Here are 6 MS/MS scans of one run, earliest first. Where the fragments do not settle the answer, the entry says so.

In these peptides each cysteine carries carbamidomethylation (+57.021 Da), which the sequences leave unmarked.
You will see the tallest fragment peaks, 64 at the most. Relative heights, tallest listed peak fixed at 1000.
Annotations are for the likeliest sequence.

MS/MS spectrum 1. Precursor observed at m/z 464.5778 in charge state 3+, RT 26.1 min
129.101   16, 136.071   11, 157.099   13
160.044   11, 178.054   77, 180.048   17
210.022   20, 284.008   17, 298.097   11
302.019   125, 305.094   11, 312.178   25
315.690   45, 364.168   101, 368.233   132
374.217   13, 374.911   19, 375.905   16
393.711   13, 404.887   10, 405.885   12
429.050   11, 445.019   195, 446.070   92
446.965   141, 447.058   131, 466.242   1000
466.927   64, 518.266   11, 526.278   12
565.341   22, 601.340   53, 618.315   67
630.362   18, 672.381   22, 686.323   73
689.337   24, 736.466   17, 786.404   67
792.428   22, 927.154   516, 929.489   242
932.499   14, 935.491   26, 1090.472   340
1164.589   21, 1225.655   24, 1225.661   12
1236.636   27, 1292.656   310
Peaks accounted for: y12 1292.66, y11^2 618.32, y6 792.43, y10 1164.59, a2 129.10, b2 157.10
Best candidate: VGAGSEVEMKEKK [90%]
PTMs: none; Explained intensity: 10%; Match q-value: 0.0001; From protein: Chaperonin GroEL (groEL, Q3K7L6)

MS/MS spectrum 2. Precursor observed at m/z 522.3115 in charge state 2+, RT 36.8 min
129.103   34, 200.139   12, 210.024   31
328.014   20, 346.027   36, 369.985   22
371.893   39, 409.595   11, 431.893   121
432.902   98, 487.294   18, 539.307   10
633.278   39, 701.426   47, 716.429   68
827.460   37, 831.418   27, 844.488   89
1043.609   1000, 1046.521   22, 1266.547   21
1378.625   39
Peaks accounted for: y9 844.49, y8 716.43, y9-NH3 827.46, y1-H2O 129.10, b2 200.14
Best candidate: AKQGALSALGK [60%]

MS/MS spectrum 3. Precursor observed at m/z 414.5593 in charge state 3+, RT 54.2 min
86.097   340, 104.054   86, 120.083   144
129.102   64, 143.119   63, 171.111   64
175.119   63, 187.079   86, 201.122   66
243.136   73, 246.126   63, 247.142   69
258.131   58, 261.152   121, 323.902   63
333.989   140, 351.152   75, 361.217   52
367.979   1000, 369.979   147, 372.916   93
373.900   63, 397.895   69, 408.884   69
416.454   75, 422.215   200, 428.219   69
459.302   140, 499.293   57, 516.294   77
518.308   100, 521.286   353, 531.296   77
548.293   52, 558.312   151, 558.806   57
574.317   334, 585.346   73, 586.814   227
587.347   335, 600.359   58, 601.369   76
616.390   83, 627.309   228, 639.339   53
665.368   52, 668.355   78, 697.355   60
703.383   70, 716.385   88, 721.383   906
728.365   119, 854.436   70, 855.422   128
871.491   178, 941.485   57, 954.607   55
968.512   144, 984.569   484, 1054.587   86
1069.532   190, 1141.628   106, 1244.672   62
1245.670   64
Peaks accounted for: y6 721.38, b5 521.29, L/I immonium 86.10, y5 574.32, b4 422.22, F immonium 120.08, y4 459.30, b6 668.36, y6-H2O 703.38, b8 854.44, int(DAIQ) 428.22, precursor-NH3^3 408.88, y1-H2O 129.10, b10^2 548.29
Best candidate: VHNAVFDAIQK [95%]
PTMs: none; Explained intensity: 32%; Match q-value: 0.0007

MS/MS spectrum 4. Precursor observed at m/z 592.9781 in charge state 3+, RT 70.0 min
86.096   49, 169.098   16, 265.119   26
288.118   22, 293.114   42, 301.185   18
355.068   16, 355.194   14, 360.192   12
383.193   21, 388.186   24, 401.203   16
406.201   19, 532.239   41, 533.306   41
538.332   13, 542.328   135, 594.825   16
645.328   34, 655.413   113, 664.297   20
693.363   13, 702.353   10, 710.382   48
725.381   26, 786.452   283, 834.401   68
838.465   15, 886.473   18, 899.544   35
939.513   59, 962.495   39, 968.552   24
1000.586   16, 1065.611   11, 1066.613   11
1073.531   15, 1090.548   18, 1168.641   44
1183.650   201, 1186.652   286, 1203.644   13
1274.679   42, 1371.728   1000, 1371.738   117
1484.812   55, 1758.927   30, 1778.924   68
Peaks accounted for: b12 1371.73, y7 834.40, y13 1484.81, L/I immonium 86.10, b2 293.11, y11 1274.68, y8 962.50, a2 265.12, b3-H2O 388.19, y5 664.30, b3 406.20, y9 1090.55, int(PA) 169.10, y9-NH3 1073.53, int(PAIQK) 538.33, y10 1203.64
Best candidate: EYIPAIQKGIEEQMK [99%]
PTMs: none; Explained intensity: 45%; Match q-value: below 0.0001; From protein: Elongation factor G (fusA, Q3K5Y5)

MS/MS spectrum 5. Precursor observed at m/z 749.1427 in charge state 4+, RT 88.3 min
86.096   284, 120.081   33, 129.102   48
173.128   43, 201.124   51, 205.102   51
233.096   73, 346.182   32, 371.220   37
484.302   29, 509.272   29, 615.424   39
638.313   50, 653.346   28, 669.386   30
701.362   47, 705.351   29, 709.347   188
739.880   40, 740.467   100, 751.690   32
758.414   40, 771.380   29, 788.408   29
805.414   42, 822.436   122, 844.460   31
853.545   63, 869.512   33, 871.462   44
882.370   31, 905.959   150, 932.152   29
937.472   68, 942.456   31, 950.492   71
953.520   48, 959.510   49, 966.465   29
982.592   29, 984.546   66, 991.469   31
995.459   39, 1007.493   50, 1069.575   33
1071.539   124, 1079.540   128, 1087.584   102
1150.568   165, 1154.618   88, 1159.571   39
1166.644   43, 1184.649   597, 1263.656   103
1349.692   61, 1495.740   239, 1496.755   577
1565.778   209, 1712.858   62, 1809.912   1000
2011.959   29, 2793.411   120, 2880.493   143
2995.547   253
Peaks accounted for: y16 1809.91, b11 1184.65, L/I immonium 86.10, y14 1565.78, y26 2880.49, y25 2793.41, y10 1087.58, b7 740.47, b8 853.55, y15 1712.86, y12 1349.69, b2 201.12, y9 959.51, y1-H2O 129.10, a2 173.13, b11-H2O 1166.64, b14^2 758.41, y13^2 739.88, y6 615.42, F immonium 120.08, y10-H2O 1069.58, b9 982.59, y18 2011.96
Best candidate: ISLGIKQLESDPFSEYVQDNDKGAIVK [99%]
PTMs: none; Explained intensity: 49%; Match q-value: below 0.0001; From protein: 30S ribosomal protein S1 (rpsA, A0A5E6SFB1)

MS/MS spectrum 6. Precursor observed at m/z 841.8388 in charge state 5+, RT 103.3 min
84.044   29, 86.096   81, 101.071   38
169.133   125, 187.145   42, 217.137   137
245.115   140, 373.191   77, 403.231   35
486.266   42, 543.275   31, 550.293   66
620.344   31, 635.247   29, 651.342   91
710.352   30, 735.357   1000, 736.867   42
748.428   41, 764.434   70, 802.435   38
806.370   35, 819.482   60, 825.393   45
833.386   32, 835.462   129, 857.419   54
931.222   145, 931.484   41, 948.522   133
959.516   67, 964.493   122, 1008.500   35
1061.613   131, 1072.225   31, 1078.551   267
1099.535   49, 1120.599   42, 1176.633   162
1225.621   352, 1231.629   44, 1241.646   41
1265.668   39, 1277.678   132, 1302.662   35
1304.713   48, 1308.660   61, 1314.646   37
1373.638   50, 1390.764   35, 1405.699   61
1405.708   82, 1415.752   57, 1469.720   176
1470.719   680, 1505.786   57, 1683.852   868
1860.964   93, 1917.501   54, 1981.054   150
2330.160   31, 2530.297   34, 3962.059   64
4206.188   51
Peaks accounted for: y10 1176.63, a2 217.14, y8 948.52, y11 1277.68, y9 1061.61, L/I immonium 86.10, b3 373.19, y7 819.48, y13 1505.79, b4 486.27, y8-NH3 931.48, Q immonium 101.07, y12 1390.76, E-H2O immonium 84.04
Best candidate: LMQIGAAGLHASWLNIPHVTQFDQADITDLEAFRVAQK [90%]
PTMs: none; Explained intensity: 16%; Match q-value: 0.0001; From protein: Acetyltransferase component of pyruvate dehydrogenase complex (aceF, A0A2N1EC81)

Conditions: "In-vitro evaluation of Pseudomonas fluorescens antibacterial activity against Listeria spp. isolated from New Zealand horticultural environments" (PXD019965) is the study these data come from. The biological material was derived from Pseudomonas fluorescens. Pseudomonas fluorescens isolates from an apple packhouse that inhibit Listeria on solid media were profiled by whole-cell lysate proteomics to compare secretion system proteins, especially the type VI secretion system, among strains. Four strains were analysed. Cultures grown 24 h in BHI broth, pelleted; whole-cell lysates urea-denatured, cysteines alkylated with iodoacetamide, trypsin digested; nanoLC-MS/MS on TripleTOF 6600 with information-dependent acquisition, ProteinPilot search against UniProt P. fluorescens. Sample conditions: material: cells; medium: BHI broth; time: 24 h growth; extract: whole-cell lysate, tryptic digest. Digestion protease: trypsin. These spectra were measured on TripleTOF 6600.